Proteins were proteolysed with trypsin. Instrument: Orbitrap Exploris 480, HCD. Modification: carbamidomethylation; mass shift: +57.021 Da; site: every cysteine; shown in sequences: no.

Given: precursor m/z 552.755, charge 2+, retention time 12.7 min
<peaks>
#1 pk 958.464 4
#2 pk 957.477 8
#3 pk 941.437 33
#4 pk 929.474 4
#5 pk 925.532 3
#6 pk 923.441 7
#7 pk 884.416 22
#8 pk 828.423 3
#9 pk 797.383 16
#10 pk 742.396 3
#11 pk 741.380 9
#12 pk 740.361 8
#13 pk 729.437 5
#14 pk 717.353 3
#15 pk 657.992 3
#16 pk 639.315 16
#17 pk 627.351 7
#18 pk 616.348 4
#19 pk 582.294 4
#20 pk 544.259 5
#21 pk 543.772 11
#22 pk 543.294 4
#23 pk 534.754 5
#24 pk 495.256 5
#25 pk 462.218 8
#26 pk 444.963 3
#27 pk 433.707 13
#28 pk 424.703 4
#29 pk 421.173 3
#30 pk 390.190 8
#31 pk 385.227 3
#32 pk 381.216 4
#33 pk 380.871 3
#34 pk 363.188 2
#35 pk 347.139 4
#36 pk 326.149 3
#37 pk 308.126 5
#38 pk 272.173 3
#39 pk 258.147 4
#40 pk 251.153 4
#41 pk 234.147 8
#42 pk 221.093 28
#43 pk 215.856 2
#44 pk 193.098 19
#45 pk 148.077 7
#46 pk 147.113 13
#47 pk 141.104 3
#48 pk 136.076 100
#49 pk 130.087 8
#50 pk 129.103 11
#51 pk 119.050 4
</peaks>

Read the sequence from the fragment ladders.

Neutral mass 1103.495 Da (precursor m/z 552.755, 2+).

Stepping through the y ions from the C-terminus, beginning from water plus a proton (19.018):
y1 147.113: +128.095 = K
y2 234.147: +87.034 = S
y3 381.216: +147.069 = F
y4 495.256: +114.040 = N
y5 582.294: +87.038 = S
y6 639.315: +57.021 = G
y7 740.361: +101.046 = T
y8 797.383: +57.022 = G
y9 884.416: +87.033 = S
y10 941.437: +57.021 = G
Step from the final y ion to the whole peptide (MH+): 163.07 = Y

Take a proton (1.007) as the start and read the b series from the N-terminus:
b2 221.093: +220.086 = a mass that would fit G + Y
b3 308.126: +87.033 = S

Peptide matched to the spectrum: YGSGTGSNFSK, computed mass 1103.488 Da.

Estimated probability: 0.99
Annotated peaks:
y1-H2O 129.103
y1-NH3 130.087
imm Y 136.076
y1 147.113
a2 193.098
b2 221.093
y2 234.147
b3 308.126
b4-H2O 347.139
y3 381.216
y8-H2O^2 390.190
y9-H2O^2 433.707
y10-H2O^2 462.218
y4 495.256
y5 582.294
y6 639.315
y7 740.361
y8 797.383
y9 884.416
y10 941.437